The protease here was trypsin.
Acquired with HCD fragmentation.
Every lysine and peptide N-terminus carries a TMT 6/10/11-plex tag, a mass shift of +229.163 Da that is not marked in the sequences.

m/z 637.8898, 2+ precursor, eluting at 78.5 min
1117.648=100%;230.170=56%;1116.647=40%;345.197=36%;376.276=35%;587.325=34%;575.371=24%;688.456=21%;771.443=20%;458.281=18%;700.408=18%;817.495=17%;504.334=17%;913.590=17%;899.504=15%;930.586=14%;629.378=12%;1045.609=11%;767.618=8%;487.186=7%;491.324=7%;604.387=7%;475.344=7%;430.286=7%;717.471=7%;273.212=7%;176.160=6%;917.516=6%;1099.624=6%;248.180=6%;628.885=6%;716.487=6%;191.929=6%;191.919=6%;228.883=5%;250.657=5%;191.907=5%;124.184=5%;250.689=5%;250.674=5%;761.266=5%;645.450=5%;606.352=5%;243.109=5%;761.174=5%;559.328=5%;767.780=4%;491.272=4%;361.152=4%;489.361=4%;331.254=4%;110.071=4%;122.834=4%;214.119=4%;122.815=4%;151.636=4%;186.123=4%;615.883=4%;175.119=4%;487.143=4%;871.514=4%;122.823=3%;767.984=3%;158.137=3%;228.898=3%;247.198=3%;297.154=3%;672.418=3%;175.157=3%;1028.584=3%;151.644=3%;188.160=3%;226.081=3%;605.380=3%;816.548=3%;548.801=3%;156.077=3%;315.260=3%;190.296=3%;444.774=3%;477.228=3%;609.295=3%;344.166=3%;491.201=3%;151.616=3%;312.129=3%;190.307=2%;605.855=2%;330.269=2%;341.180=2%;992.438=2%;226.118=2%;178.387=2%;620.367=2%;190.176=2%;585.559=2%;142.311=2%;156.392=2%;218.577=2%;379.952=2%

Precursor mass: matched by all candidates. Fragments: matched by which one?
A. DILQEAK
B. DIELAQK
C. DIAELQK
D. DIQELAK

B
Matching b and y ions: 6 for A, 12 for B, 8 for C and 6 for D.

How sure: 0.99
Fragment annotation: intact tag = 230.17 | b1 = 345.20 | y1 = 376.28 | a2 = 430.29 | b2 = 458.28 | y2 = 504.33 | a3 = 559.33 | y3 = 575.37 | b3 = 587.33 | p-H2O^2 = 628.89 | p-NH3^2 = 629.38 | a4 = 672.42 | y4 = 688.46 | b4 = 700.41 | b5 = 771.44 | y5 = 817.50 | a6 = 871.51 | b6 = 899.50 | y6 = 930.59